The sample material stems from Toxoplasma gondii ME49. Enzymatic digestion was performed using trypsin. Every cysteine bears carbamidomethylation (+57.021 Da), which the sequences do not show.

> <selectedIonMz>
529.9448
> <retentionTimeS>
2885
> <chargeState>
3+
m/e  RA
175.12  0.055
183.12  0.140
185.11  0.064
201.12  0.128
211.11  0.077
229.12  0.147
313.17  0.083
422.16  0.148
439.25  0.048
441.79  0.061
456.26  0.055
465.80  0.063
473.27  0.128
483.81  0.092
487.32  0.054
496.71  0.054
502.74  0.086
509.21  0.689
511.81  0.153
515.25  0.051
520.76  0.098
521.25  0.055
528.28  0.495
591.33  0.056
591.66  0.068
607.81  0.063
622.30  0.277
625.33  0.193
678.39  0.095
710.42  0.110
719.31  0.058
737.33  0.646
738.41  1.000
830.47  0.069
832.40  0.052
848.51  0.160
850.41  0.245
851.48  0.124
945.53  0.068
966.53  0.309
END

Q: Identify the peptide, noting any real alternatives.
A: RLEEPLLDLSCSR (prob. 0.99)

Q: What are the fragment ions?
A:
- y(1), 175.12
- y(4), 509.21
- y(5), 622.30
- y(6), 737.33
- y(7), 850.41
- b(4), 528.28
- b(5), 625.33
- b(5)^2+, 313.17
- b(6), 738.41
- b(8), 966.53
- y(6)-H2O, 719.31
- y(7)-H2O, 832.40
- a(6), 710.42
- internal LS, 201.12
- internal LD, 229.12